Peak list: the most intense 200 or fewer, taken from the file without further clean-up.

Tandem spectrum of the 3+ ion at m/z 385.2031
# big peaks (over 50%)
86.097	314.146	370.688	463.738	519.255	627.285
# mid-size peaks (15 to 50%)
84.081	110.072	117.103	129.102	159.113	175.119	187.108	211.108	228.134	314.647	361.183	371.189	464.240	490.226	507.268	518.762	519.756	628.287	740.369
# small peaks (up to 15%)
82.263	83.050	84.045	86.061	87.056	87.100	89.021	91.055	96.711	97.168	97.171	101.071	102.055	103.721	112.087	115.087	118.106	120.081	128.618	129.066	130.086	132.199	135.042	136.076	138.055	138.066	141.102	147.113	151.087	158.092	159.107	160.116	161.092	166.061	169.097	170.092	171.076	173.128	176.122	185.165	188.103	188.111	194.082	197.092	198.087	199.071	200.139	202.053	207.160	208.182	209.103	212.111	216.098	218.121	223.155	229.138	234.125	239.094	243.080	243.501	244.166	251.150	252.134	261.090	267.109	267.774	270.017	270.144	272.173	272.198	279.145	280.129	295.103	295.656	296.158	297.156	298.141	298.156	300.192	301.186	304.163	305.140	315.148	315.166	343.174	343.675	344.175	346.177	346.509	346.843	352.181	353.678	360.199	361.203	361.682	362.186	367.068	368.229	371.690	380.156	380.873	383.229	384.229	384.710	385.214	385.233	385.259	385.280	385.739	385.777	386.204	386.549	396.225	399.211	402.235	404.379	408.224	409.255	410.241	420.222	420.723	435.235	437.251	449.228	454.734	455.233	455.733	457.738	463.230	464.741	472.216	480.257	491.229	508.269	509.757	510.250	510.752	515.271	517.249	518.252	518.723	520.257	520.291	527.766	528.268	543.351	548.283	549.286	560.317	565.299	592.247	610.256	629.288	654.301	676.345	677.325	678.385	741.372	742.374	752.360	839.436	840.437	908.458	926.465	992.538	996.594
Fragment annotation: Imm-E-H2O 84.045, Imm-L/I 86.097, Imm-L/I 13C 87.100, Imm-Q 101.071, Imm-E 102.055, Imm-H 110.072, Imm-R-NH3 112.087, y1-NH3+ 158.092, int. SV-CO 159.113, int. SV-CO 13C 160.116, int. SV-H2O 169.097, y1+ 175.119, y1+ 13C 176.122, int. SV 187.108, int. QS-CO 188.103, int. SV 13C 188.111, int. QS-H2O 198.087, a2+ 200.139, b2-NH3+ 211.108, b2-NH3+ 13C 212.111, int. QS 216.098, int. IH-CO 223.155, b2+ 228.134, b2+ 13C 229.138, int. IH 251.150, int. HE 267.109, b3-H2O+ 297.156, b3-NH3+ 298.141, int. SVI 300.192, y2+ 304.163, y5-H2O++ 305.140, y5++ 314.146, y5++ 13C 314.647, y5++ 13C2 315.148, b3+ 315.166, y3-H2O+ 343.174, y3-H2O+ 13C 344.175, y9+++ 352.181, y3+ 361.183, y3+ 13C 362.186, y6++ 370.688, y6++ 13C 371.189, y6++ 13C2 371.690, b4-H2O+ 396.225, y7++ 420.222, y7++ 13C 420.723, int. SVIH 437.251, y8-H2O++ 454.734, y8-H2O++ 13C 455.233, y8-H2O++ 13C2 455.733, y8++ 463.738, y8++ 13C 464.240, y8++ 13C2 464.741, y4-H2O+ 472.216, y4+ 490.226, y4+ 13C 491.229, y9-H2O++ 518.762, y9-NH3++ 519.255, y9-NH3++ 13C 519.756, y9-NH3++ 13C2 520.257, y9++ 527.766, y9++ 13C 528.268, y5-NH3+ 610.256, y5+ 627.285, y5+ 13C 628.287, y5+ 13C2 629.288, y6+ 740.369, y6+ 13C 741.372, y6+ 13C2 742.374, y7+ 839.436, y7+ 13C 840.437, y8-H2O+ 908.458, y8+ 926.465
Shortlist:
- VQSVIHEGER	near certain, 99%
PTMs: none
Molecular formula: C48H80N16O17
Theoretical neutral mass: 1152.5887 Da
Share of listed intensity explained: 72%
Organism: Drosophila melanogaster
Measured neutral mass: 1152.587 Da
Residues whose order the peaks leave open: none

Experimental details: The sample analysed here came from Drosophila melanogaster. The sample: strain: S2R+; material: cells; genotype: control knockdown (lacZ dsRNA). Digestion was done with trypsin. Mass spectrometer: Q Exactive Plus. Fragmentation method: HCD.